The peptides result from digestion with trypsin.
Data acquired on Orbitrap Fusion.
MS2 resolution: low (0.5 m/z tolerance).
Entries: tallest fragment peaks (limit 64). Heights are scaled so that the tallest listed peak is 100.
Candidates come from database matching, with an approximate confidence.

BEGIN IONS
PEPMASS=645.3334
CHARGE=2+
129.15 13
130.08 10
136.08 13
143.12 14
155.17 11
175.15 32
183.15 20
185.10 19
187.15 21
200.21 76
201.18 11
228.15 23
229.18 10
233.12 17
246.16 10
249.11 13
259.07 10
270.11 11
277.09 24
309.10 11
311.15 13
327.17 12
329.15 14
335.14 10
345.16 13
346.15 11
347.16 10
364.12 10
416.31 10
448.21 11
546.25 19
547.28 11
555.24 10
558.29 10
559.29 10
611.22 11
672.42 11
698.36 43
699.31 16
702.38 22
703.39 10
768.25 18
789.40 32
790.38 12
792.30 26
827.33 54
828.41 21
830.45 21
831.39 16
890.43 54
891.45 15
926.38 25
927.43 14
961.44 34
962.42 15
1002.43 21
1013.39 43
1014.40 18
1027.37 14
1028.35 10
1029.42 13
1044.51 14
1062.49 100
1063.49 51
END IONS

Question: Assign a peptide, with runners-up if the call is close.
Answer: NITATSGVWNAR (confidence 99%)

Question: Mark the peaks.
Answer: 1062.49 [y10], 200.21 [a2], 890.43 [y8], 1063.49 [y10 13C], 961.44 [y9], 175.15 [y1], 789.40 [y7], 228.15 [b2], 702.38 [y6], 546.25 [y4], 891.45 [y8 13C], 962.42 [y9 13C], 1044.51 [b10], 329.15 [b3], 311.15 [b3-H2O], 790.38 [y7 13C], 246.16 [y2], 703.39 [y6 13C]

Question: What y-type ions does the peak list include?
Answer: y1, y2, y4, y6, y7, y8, y9 and y10.

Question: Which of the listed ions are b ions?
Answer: b2, b3 and b10.